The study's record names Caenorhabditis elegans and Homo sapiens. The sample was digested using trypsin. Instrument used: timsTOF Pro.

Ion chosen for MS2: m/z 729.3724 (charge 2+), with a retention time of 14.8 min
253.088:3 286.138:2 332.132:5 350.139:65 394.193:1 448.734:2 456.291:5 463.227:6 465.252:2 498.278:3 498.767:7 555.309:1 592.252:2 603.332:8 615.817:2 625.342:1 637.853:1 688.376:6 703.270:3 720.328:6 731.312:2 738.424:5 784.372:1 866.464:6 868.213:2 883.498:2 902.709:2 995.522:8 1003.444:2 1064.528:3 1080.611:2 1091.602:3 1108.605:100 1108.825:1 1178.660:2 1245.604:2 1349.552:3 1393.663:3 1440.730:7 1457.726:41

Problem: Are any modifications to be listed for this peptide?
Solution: Yes, modified as follows: oxidation on M13.

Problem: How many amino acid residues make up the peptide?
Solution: Peptide length = 13 residues.

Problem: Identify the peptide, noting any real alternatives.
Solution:
  VLSRPNAQELPSM(+15.99) (high)

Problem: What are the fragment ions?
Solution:
1108.61 → b10
350.14 → y3
995.52 → b9
603.33 → b11^2
720.33 → y6
463.23 → y4
738.42 → b7
456.29 → b4
332.13 → y3-H2O
253.09 → y2
1091.60 → b10-NH3
1080.61 → a10
1245.60 → y11
286.14 → y3-CH4SO
637.85 → b12-H2O^2